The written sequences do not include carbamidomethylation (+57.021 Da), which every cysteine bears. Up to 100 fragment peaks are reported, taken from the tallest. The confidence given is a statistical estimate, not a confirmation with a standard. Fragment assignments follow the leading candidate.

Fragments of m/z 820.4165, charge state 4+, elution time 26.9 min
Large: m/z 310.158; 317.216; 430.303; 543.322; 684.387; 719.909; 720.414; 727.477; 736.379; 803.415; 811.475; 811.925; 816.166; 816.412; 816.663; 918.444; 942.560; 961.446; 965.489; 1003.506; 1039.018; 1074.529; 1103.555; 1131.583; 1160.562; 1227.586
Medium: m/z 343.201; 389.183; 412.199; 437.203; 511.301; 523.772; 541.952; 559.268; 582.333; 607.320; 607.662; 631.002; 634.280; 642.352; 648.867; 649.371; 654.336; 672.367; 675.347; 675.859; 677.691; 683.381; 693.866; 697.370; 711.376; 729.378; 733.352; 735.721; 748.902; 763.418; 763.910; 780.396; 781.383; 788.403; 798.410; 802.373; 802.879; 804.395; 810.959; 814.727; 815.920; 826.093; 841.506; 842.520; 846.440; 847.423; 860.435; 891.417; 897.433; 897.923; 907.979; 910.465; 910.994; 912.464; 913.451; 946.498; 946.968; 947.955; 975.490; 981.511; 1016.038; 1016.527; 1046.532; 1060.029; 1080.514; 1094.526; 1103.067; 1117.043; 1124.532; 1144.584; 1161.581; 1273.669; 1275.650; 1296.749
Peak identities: y5 at 543.322; y6 at 672.367; y7 at 803.415; y8 at 918.444; y9 at 1046.532; y9^2+ at 523.772; y10 at 1160.562; y11 at 1273.669; y12^2+ at 693.866; y17^2+ at 907.979; y18^2+ at 965.489; y19^2+ at 1039.018; y20^2+ at 1103.067; y20^3+ at 735.721; b9 at 961.446; b10 at 1074.529; b12^2+ at 675.347; b17^2+ at 897.433; b18^2+ at 946.968; b19^2+ at 1003.506; b20^2+ at 1060.029; b23^3+ at 826.093; y23-H2O^2+ at 1275.650; prec-H2O^4+ at 815.920; prec-NH3^4+ at 816.166; prec-NH3^4+ iso1 at 816.412; prec-NH3^4+ iso2 at 816.663
Likeliest peptide: EVGRPDGSYIKFDGNSAVLINKDMEPIGTR [90%]
Modifications: none | Matched intensity: 34% | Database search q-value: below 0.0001 | Organism: Myxococcus xanthus

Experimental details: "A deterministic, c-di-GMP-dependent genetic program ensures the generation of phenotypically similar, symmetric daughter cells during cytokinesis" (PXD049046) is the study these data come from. Sample organism: Myxococcus xanthus. Recorded for this sample: material: cells; treatment: biotin 100 µM and cephalexin 35 µg/ml; time: 4 h; medium: 1% CTT liquid medium; extract: streptavidin enrichment of biotinylated proteins, on-bead tryptic digest. The digestion used trypsin. How were the spectra acquired? On Orbitrap Exploris 480, using HCD.